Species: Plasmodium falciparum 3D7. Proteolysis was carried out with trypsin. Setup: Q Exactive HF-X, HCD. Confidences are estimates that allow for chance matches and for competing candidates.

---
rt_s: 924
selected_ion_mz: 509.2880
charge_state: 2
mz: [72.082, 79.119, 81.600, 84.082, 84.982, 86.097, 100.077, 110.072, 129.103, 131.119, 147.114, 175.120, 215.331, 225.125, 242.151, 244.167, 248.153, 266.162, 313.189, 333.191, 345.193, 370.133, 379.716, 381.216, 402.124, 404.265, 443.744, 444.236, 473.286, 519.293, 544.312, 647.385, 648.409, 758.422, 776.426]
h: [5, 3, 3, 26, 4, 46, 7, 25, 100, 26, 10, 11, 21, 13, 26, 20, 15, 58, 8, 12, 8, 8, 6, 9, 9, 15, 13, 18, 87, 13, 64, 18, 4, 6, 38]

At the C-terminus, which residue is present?
Arginine, written R.

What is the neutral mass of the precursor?
Result 1016.561 Da; calc: (m/z − 1.00728) × 2.

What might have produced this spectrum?
LQEKDKTR
Assignment confidence: 0.99

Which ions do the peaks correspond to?
| m/z | ion |
|---|---|
| 175.120 | y1 |
| 404.265 | y3 |
| 519.293 | y4 |
| 647.385 | y5 |
| 776.426 | y6 |
| 242.151 | b2 |
| 758.422 | y6-H2O |
| 379.716 | y6-H2O++ |
| 443.744 | y7-H2O++ |
| 444.236 | y7-NH3++ |
| 225.125 | b2-NH3 |
| 84.082 | imm K-NH3 |
| 86.097 | imm L/I |

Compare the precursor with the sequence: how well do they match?
The expected m/z is 509.2880, making the error 0.0 ppm.

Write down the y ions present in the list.
y1, y3, y4, y5 and y6.

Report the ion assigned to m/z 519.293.
m/z 519.293 represents y4, namely the last 4 residues (DKTR), charge 1+.

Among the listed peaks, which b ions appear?
b2.